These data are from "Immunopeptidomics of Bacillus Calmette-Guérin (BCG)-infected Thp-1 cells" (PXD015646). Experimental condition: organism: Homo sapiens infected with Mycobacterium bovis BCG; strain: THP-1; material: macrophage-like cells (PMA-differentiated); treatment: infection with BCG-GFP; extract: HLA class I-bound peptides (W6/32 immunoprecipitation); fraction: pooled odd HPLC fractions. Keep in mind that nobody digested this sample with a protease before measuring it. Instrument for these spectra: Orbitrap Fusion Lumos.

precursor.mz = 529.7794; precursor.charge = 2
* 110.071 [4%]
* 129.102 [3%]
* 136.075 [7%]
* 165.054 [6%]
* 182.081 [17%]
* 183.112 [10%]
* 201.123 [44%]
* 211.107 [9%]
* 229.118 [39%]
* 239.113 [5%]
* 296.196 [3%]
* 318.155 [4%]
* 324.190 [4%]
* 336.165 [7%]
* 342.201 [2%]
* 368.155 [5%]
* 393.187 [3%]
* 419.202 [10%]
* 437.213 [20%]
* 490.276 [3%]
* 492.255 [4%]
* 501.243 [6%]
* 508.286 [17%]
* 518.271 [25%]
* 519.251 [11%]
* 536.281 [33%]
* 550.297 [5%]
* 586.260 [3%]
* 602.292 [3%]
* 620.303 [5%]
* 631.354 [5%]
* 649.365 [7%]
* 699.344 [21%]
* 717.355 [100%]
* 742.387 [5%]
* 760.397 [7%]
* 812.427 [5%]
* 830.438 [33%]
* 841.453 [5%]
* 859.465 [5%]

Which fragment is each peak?
y1 (182.08) | y4 (519.25) | y5 (620.30) | y6 (717.36) | y7 (830.44) | b2 (229.12) | b3 (342.20) | y4-H2O (501.24) | y5-H2O (602.29) | y6-H2O (699.34) | y7-H2O (812.43) | b2-H2O (211.11) | b3-H2O (324.19) | b7-H2O (760.40) | b8-H2O (859.47) | a2 (201.12) | int(TH) (239.11) | int(PTH-H2O) (318.16) | int(PTH) (336.17) | int(PTHT) (437.21) | int(PTHTV) (536.28) | imm. H (110.07) | imm. Y (136.08)

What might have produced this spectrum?
1) EVIPTHTVY [0.99]

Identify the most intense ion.
The signal at m/z 717.355 corresponds to y6, namely the last 6 residues (PTHTVY), charge 1+.

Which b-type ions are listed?
b2 and b3.

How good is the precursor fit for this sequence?
Calculated m/z: 529.7795; error: -0.2 ppm.